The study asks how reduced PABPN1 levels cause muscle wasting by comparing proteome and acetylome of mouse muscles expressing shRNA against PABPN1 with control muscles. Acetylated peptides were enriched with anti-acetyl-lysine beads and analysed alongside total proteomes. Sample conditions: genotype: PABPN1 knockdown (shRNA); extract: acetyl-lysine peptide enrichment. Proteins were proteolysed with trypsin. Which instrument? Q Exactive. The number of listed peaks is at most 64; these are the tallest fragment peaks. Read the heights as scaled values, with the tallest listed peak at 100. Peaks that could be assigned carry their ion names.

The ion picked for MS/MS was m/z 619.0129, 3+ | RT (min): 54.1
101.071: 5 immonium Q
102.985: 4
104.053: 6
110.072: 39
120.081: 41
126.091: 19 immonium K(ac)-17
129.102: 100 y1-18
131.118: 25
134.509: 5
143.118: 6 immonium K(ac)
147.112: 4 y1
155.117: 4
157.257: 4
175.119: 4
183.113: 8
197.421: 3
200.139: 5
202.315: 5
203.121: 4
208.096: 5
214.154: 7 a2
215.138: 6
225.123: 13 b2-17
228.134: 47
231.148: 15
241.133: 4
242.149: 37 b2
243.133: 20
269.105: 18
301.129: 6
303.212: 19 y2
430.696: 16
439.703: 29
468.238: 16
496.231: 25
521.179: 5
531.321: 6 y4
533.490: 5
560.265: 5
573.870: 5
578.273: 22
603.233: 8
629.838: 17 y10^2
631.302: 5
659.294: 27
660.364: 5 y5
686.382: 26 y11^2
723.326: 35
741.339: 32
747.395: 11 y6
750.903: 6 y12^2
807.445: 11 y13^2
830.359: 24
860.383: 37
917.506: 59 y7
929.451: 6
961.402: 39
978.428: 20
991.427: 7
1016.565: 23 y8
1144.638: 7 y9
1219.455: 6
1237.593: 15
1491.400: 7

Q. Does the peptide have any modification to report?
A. Yes. Present: acetylation on K9.

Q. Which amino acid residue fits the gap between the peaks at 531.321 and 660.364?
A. The gap is 129.043, which matches glutamate (E), residue mass 129.043.

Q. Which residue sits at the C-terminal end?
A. K, that is, lysine.

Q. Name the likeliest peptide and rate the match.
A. IQLELNQVK(ac)SEIDRK - 0.99

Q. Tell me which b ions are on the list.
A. b2.